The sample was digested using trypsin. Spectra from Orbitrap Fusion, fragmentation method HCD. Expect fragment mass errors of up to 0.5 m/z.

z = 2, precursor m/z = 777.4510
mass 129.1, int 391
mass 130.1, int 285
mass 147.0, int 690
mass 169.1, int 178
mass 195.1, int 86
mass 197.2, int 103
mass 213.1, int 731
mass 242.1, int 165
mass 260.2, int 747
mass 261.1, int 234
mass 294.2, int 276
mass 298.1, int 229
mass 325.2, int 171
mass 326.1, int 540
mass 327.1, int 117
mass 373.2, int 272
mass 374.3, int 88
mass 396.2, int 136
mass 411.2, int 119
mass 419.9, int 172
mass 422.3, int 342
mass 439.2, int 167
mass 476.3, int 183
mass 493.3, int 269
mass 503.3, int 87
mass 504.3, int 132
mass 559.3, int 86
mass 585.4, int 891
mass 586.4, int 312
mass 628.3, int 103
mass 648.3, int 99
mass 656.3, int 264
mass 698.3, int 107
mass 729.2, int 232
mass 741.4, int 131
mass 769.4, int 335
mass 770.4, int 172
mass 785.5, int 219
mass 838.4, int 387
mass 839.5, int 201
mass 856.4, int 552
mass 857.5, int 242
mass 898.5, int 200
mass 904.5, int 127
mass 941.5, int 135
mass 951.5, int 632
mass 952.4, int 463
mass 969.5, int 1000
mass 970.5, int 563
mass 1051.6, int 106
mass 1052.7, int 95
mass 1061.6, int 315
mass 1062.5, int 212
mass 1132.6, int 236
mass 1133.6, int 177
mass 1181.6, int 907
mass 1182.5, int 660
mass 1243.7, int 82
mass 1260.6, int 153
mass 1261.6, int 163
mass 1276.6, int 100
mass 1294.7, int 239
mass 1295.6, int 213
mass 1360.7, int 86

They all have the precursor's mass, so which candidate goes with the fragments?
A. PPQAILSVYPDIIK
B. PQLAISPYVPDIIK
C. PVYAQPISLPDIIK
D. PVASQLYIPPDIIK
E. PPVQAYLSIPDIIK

PPVQAYLSIPDIIK, candidate E. Matched b and y fragment ions: 9 for A, 8 for B, 16 for C, 9 for D and 21 for E.

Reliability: 99%
Annotated peaks: 129.1 y1-H2O, 147.0 y1, 195.1 b2, 242.1 y2-H2O, 260.2 y2, 294.2 b3, 373.2 y3, 374.3 y3 isotope, 422.3 b4, 476.3 b5-NH3, 493.3 b5, 585.4 y5, 586.4 y5 isotope, 628.3 a6, 656.3 b6, 698.3 y6, 729.2 y13++, 741.4 a7, 769.4 b7, 770.4 b7 isotope, 785.5 y7, 838.4 b8-H2O, 839.5 b8-H2O isotope, 856.4 b8, 857.5 b8 isotope, 898.5 y8, 941.5 a9, 951.5 b9-H2O, 952.4 b9-H2O isotope, 969.5 b9, 970.5 b9 isotope, 1061.6 y9, 1062.5 y9 isotope, 1132.6 y10, 1133.6 y10 isotope, 1181.6 b11, 1182.5 b11 isotope, 1243.7 y11-NH3, 1260.6 y11, 1276.6 b12-H2O, 1294.7 b12, 1295.6 b12 isotope